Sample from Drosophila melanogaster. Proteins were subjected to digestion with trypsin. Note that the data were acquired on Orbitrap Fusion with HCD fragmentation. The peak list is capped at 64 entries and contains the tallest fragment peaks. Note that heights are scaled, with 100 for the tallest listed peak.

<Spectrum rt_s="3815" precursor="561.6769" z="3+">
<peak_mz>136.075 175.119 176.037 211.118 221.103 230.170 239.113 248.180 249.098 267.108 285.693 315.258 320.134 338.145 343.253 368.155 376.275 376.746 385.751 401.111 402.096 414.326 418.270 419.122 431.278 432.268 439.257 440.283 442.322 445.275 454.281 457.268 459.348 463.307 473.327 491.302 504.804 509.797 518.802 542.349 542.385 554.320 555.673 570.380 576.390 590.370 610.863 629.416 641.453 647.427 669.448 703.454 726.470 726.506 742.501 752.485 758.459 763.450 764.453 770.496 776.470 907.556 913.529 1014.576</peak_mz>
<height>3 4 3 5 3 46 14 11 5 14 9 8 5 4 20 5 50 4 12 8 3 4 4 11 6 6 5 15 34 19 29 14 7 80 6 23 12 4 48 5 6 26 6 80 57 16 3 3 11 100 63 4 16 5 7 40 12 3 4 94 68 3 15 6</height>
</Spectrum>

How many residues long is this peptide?
Its length is 11 residues.

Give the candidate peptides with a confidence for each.
[+229.1629]-LVQVTHEALSK[+229.1629]
Reliability: 0.99

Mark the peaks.
647.427,y4
770.496,b5
570.380,b3
463.307,y2
776.470,y5
669.448,b4
576.390,y3
376.275,y1
518.802,b7^2
230.170,tag ion
752.485,b5-H2O
442.322,b2
454.281,b6^2
554.320,b8^2
343.253,b1
445.275,b6-H2O^2
913.529,y6
457.268,y6^2
239.113,int(TH)
267.108,int(HE)
758.459,y5-H2O
641.453,a4
315.258,a1
742.501,a5
1014.576,y7
542.385,a3
555.673,precursor-H2O^3
249.098,int(HE-H2O)
211.118,int(TH-CO)
368.155,int(THE)
320.134,int(HEA-H2O)
509.797,b7-H2O^2
338.145,int(HEA)
414.326,a2
610.863,b9^2
907.556,b6
221.103,int(TH-H2O)
629.416,y4-H2O